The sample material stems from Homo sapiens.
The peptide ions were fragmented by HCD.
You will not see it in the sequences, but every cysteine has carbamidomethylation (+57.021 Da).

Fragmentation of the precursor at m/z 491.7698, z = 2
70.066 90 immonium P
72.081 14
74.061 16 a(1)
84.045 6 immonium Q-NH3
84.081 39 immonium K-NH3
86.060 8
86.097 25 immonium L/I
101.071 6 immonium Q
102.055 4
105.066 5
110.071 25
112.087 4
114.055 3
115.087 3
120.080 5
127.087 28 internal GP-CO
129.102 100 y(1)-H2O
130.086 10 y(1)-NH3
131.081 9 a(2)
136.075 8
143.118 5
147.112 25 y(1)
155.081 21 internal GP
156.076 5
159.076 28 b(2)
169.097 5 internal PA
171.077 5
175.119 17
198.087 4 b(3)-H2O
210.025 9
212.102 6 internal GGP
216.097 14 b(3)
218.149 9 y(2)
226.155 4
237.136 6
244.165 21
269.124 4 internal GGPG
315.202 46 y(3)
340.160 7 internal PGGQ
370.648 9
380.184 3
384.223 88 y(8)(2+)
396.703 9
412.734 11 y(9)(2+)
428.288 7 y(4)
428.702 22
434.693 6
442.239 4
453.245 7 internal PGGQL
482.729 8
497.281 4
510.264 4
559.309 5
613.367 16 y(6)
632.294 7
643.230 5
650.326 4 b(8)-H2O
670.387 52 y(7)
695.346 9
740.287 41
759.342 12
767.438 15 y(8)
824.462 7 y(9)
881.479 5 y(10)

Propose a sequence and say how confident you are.
TGGPGGQLPAK
Conf.: 99%
Competing matches: none

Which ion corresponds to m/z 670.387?
Ion y(7) is the peak at m/z 670.387: the last 7 residues (GGQLPAK), charge 1+.